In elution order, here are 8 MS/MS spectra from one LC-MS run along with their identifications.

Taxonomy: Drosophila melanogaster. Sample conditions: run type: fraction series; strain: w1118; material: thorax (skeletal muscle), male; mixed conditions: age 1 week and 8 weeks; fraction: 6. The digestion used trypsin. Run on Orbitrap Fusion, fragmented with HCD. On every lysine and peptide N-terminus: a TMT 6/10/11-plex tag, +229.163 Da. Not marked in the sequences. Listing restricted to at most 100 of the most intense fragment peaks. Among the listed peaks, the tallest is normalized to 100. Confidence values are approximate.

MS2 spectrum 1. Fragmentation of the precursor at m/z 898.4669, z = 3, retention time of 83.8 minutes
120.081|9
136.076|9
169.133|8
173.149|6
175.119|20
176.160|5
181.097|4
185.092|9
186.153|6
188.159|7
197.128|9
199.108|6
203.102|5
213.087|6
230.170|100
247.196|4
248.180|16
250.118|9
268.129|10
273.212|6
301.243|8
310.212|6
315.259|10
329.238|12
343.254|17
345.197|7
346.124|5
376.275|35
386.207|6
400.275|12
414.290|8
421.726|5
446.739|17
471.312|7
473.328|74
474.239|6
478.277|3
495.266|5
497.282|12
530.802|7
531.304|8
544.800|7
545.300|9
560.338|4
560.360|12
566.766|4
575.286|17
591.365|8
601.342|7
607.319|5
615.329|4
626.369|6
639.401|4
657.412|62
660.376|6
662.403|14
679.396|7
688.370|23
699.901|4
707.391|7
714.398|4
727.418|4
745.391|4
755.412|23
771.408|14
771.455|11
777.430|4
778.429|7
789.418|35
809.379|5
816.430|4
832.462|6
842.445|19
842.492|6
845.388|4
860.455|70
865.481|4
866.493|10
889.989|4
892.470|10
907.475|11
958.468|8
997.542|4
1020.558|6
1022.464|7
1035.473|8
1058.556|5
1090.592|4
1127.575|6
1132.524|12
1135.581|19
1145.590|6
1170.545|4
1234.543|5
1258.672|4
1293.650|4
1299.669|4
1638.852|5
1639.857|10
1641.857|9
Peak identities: 376.275: y_1; 473.328: y_2; 560.360: y_3; 657.412: y_4; 771.455: y_5; 842.492: y_6; 345.197: b_1; 474.239: b_2; 575.286: b_3; 688.370: b_4; 789.418: b_5; 860.455: b_6; 1058.556: b_8; 1145.590: b_9; 1258.672: b_10; 639.401: y_4-H2O; 771.408: b_5-H2O; 842.445: b_6-H2O; 1127.575: b_9-H2O; 660.376: a_4; 832.462: a_6; 892.470: parent-H2O³⁺; 346.124: int(TED); 120.081: immonium F; 230.170: whole tag
Match: DETITAPTSLTTEDFANPSPK
Posterior probability: 99%

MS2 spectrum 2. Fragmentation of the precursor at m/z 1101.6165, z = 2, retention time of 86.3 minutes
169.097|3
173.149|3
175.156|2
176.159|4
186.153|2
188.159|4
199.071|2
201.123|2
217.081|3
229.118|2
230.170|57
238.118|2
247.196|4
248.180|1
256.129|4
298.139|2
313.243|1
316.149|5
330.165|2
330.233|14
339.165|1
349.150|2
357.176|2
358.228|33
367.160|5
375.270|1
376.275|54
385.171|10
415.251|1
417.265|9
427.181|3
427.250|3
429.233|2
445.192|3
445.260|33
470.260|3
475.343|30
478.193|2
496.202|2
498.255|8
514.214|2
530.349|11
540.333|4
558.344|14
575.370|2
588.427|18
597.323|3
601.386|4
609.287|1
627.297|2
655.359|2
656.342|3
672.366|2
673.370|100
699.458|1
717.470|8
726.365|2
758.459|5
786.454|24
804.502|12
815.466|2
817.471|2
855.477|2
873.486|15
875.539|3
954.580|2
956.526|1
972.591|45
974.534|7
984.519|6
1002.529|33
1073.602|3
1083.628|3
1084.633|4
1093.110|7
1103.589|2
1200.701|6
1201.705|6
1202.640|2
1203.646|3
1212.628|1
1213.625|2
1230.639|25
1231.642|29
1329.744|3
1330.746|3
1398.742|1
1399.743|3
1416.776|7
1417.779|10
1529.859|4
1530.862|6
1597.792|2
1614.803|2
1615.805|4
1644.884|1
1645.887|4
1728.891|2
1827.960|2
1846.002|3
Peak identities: 376.275: y_1; 475.343: y_2; 588.427: y_3; 717.470: y_4; 804.502: y_5; 875.539: y_6; 972.591: y_7; 1200.701: y_9; 1329.744: y_10; 1416.776: y_11; 1529.859: y_12; 1644.884: y_13; 358.228: b_1; 445.260: b_2; 558.344: b_3; 673.370: b_4; 786.454: b_5; 873.486: b_6; 1002.529: b_7; 1230.639: b_9; 1614.803: b_13; 699.458: y_4-H2O; 954.580: y_7-H2O; 1083.628: y_8-H2O; 1399.743: y_11-NH3; 1827.960: y_15-NH3; 427.250: b_2-H2O; 540.333: b_3-H2O; 655.359: b_4-H2O; 656.342: b_4-NH3; 855.477: b_6-H2O; 984.519: b_7-H2O; 1212.628: b_9-H2O; 330.233: a_1; 417.265: a_2; 530.349: a_3; 758.459: a_5; 974.534: a_7; 1202.640: a_9; 1093.110: parent-NH3²⁺; 169.097: int(PA); 199.071: int(SE-H2O); 201.123: int(SI); 217.081: int(SE); 229.118: int(ID); 238.118: int(PAS-H2O); 256.129: int(PAS); 298.139: int(EPA); 316.149: int(SID); 330.165: int(ISE); 385.171: int(EPAS); 429.233: int(SIDI); 445.192: int(DISE); 498.255: int(PASEI); 597.323: int(PASEIV); 230.170: whole tag; 1084.633: y_8-H2O 13C; 1201.705: y_9 13C; 1203.646: a_9 13C; 1231.642: b_9 13C; 1330.746: y_10 13C; 1417.779: y_11 13C; 1530.862: y_12 13C; 1615.805: b_13 13C
Match: QSIDISEVEPASEIVK
Posterior probability: 99%

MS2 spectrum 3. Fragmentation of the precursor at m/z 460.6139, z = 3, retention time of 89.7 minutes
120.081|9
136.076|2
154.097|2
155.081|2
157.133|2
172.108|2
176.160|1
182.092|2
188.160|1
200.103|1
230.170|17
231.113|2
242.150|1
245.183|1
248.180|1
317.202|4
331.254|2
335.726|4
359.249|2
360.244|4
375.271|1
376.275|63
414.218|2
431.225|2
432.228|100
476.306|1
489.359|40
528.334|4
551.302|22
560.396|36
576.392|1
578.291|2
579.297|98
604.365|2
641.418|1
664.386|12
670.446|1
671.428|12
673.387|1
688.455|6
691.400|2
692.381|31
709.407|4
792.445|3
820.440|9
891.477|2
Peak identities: 376.275: y_1; 489.359: y_2; 245.183: y_2²⁺; 560.396: y_3; 688.455: y_4; 317.202: b_1; 432.228: b_2; 579.297: b_3; 692.381: b_4; 820.440: b_5; 891.477: b_6; 359.249: y_1-NH3; 670.446: y_4-H2O; 671.428: y_4-NH3; 414.218: b_2-H2O; 551.302: a_3; 664.386: a_4; 792.445: a_5; 172.108: int(QA-CO); 200.103: int(QA); 242.150: int(LQ); 120.081: immonium F; 230.170: whole tag
Match: SDFLQALK
Posterior probability: 99%

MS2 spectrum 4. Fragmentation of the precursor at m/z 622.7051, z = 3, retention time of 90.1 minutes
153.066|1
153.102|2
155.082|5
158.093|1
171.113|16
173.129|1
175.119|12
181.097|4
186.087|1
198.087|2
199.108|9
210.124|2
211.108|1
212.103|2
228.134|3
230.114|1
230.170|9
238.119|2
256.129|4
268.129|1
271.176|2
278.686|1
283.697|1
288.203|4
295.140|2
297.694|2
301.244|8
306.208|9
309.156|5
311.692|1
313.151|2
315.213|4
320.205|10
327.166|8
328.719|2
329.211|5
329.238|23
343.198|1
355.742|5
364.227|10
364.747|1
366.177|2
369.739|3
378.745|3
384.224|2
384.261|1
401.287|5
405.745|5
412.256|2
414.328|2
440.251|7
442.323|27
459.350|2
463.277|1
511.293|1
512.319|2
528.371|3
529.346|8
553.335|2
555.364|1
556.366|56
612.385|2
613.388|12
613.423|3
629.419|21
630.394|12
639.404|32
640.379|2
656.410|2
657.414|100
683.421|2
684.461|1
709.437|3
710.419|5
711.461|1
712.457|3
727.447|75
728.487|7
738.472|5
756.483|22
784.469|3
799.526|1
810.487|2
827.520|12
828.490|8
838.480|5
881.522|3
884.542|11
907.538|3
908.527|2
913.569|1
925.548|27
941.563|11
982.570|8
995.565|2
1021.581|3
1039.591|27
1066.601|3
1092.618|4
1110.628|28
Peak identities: 175.119: y_1; 288.203: y_2; 401.287: y_3; 529.346: y_4; 630.394: y_5; 727.447: y_6; 364.227: y_6²⁺; 828.490: y_7; 925.548: y_8; 463.277: y_8²⁺; 982.570: y_9; 1039.591: y_10; 1110.628: y_11; 329.238: b_1; 442.323: b_2; 556.366: b_3; 657.414: b_4; 756.483: b_5; 827.520: b_6; 884.542: b_7; 941.563: b_8; 158.093: y_1-NH3; 271.176: y_2-NH3; 384.261: y_3-NH3; 512.319: y_4-NH3; 612.385: y_5-H2O; 709.437: y_6-H2O; 710.419: y_6-NH3; 405.745: y_7-H2O²⁺; 907.538: y_8-H2O; 908.527: y_8-NH3; 511.293: y_10-H2O²⁺; 1092.618: y_11-H2O; 639.404: b_4-H2O; 738.472: b_5-H2O; 810.487: b_6-NH3; 1021.581: b_9-NH3; 301.244: a_1; 414.328: a_2; 528.371: a_3; 629.419: a_4; 728.487: a_5; 799.526: a_6; 913.569: a_8; 155.082: int(GP); 171.113: int(VA); 181.097: int(PT-H2O); 186.087: int(AGG); 199.108: int(PT); 212.103: int(GGP); 228.134: int(LN); 230.114: int(TQ); 238.119: int(GPT-H2O); 256.129: int(GPT); 309.156: int(PTQ-H2O); 313.151: int(GGPT); 327.166: int(PTQ); 343.198: int(TQL); 440.251: int(PTQL); 553.335: int(PTQLL); 230.170: whole tag
Match: VLNTVAGGPTPTQLLR
Posterior probability: 99%

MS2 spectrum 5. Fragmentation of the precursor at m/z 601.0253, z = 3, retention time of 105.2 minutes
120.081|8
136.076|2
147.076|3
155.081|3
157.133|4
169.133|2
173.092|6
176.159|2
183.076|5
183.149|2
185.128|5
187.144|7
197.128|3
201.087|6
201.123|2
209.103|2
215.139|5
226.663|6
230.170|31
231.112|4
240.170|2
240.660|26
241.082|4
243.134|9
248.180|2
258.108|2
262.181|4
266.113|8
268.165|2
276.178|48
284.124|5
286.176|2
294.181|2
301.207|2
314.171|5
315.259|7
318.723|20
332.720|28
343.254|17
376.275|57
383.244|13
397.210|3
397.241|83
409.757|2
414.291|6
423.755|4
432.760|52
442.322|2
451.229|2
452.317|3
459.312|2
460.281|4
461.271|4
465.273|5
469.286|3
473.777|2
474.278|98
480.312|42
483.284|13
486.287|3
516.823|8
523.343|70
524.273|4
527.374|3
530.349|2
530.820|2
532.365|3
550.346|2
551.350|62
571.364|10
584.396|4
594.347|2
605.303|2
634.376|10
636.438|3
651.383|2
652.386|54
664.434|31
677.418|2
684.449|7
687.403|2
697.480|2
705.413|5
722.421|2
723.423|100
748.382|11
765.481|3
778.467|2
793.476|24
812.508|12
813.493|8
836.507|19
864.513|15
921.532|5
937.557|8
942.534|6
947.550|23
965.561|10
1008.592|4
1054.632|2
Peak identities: 376.275: y_1; 523.343: y_2; 652.386: y_3; 723.423: y_4; 836.507: y_5; 937.557: y_6; 1008.592: y_7; 343.254: b_1; 480.312: b_2; 240.660: b_2²⁺; 551.350: b_3; 276.178: b_3²⁺; 664.434: b_4; 332.720: b_4²⁺; 793.476: b_5; 397.241: b_5²⁺; 864.513: b_6; 432.760: b_6²⁺; 965.561: b_7; 483.284: b_7²⁺; 634.376: y_3-H2O; 705.413: y_4-H2O; 423.755: b_6-H2O²⁺; 947.550: b_7-H2O; 474.278: b_7-H2O²⁺; 530.820: b_8-H2O²⁺; 315.259: a_1; 452.317: a_2; 636.438: a_4; 765.481: a_5; 155.081: int(AT-H2O); 157.133: int(AL-CO); 173.092: int(AT); 183.076: int(EA-H2O); 185.128: int(AL); 187.144: int(TI-CO); 197.128: int(TI-H2O); 201.087: int(EA); 209.103: int(HA); 215.139: int(TI); 243.134: int(LE); 268.165: int(ATI-H2O); 286.176: int(ATI); 314.171: int(ALE); 451.229: int(HALE); 120.081: immonium F; 230.170: whole tag
Match: IHALEATIAEFK
Posterior probability: 99%

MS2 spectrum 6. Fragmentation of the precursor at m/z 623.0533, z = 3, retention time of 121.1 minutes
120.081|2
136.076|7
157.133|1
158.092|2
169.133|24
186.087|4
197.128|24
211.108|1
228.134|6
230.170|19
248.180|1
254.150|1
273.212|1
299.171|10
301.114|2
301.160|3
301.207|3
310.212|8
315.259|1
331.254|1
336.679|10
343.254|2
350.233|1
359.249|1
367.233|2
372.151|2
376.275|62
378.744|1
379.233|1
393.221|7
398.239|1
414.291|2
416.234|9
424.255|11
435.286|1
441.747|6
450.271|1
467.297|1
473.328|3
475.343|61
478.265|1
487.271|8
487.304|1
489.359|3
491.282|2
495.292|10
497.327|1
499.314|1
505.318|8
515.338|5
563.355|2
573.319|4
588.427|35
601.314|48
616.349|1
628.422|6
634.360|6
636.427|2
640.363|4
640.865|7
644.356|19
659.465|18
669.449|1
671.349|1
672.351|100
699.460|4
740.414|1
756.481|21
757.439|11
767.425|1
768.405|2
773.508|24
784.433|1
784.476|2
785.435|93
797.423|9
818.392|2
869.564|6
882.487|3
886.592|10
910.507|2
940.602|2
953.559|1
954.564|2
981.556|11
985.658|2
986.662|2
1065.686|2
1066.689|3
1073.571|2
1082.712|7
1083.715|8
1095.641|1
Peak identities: 376.275: y_1; 475.343: y_2; 588.427: y_3; 659.465: y_4; 773.508: y_5; 886.592: y_6; 985.658: y_7; 1082.712: y_8; 301.207: b_1; 416.234: b_2; 487.271: b_3; 601.314: b_4; 672.351: b_5; 785.435: b_6; 882.487: b_7; 981.556: b_8; 359.249: y_1-NH3; 756.481: y_5-NH3; 378.744: y_5-NH3²⁺; 869.564: y_6-NH3; 435.286: y_6-NH3²⁺; 1065.686: y_8-NH3; 767.425: b_6-H2O; 768.405: b_6-NH3; 273.212: a_1; 573.319: a_4; 644.356: a_5; 757.439: a_6; 953.559: a_8; 158.092: int(AN-CO); 169.133: int(PV-CO); 186.087: int(AN); 197.128: int(PV); 228.134: int(LN); 299.171: int(NAL); 301.114: int(DAN); 310.212: int(LPV); 372.151: int(DANA); 398.239: int(VLNA); 424.255: int(PVLN); 495.292: int(PVLNA); 230.170: whole tag; 954.564: a_8 13C; 986.662: y_7 13C; 1066.689: y_8-NH3 13C; 1083.715: y_8 13C
Match: ADANALPVLNALVK
Posterior probability: 99%

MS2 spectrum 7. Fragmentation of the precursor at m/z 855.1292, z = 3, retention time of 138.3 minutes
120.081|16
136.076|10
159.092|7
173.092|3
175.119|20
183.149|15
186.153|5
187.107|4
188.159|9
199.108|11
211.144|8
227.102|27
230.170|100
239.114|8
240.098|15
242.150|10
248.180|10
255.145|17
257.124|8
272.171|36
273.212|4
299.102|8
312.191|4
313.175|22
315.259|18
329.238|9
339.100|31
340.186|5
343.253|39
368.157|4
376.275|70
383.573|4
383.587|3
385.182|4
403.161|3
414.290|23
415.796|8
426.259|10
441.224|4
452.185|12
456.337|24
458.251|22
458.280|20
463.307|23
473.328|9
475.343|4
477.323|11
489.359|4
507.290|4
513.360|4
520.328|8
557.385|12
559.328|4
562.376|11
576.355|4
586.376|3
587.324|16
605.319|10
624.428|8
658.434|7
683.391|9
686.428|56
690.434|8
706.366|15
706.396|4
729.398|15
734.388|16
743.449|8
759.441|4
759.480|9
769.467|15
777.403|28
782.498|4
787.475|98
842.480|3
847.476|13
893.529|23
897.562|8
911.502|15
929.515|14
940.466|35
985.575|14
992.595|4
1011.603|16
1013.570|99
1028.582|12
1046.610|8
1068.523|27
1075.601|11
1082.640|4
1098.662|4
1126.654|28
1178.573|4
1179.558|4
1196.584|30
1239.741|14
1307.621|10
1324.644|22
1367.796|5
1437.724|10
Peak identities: 175.119: y_1; 272.171: y_2; 458.251: y_3; 605.319: y_4; 706.366: y_5; 777.403: y_6; 940.466: y_7; 1068.523: y_8; 1196.584: y_9; 1324.644: y_10; 1437.724: y_11; 343.253: b_1; 456.337: b_2; 557.385: b_3; 686.428: b_4; 787.475: b_5; 1013.570: b_7; 1126.654: b_8; 1239.741: b_9; 1367.796: b_10; 255.145: y_2-NH3; 441.224: y_3-NH3; 1178.573: y_9-H2O; 1179.558: y_9-NH3; 1307.621: y_10-NH3; 769.467: b_5-H2O; 315.259: a_1; 658.434: a_4; 759.480: a_5; 985.575: a_7; 1098.662: a_8; 173.092: int(AT); 199.108: int(TP); 227.102: int(PE); 242.150: int(LQ); 257.124: int(QQ); 340.186: int(PEI); 385.182: int(QQQ); 120.081: immonium F; 136.076: immonium Y; 159.092: immonium W; 230.170: whole tag
Match: LLTETPEILQQQYATFWPR
Posterior probability: 99%

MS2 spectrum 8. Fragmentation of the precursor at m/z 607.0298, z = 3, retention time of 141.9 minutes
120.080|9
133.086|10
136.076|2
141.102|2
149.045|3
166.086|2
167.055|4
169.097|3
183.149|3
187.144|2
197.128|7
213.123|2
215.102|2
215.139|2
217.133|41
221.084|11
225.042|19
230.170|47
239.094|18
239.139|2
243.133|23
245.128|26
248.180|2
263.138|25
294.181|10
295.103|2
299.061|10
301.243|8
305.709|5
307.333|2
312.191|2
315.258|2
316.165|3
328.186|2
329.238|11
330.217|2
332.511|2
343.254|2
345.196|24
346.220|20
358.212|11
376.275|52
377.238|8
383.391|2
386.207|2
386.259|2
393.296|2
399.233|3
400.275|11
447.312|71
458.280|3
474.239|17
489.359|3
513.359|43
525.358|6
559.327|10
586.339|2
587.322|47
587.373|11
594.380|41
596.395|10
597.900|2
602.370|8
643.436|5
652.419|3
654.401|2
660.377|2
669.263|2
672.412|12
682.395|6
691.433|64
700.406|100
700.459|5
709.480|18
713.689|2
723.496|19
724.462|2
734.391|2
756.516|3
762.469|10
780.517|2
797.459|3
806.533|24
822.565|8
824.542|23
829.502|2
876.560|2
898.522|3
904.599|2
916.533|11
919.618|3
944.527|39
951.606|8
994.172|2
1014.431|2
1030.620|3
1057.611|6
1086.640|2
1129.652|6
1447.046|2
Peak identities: 376.275: y_1; 447.312: y_2; 594.380: y_3; 691.433: y_4; 346.220: y_4²⁺; 762.469: y_5; 345.196: b_1; 474.239: b_2; 587.322: b_3; 700.406: b_4; 797.459: b_5; 944.527: b_6; 1057.611: b_7; 682.395: b_4-H2O; 559.327: a_3; 672.412: a_4; 916.533: a_6; 141.102: int(AP-CO); 169.097: int(AP); 215.139: int(EI-CO); 217.133: int(PF-CO); 243.133: int(EI); 245.128: int(PF); 316.165: int(APF); 358.212: int(IPF); 120.080: immonium F; 230.170: whole tag
Match: DEIIPFLAPFAK
Posterior probability: 99%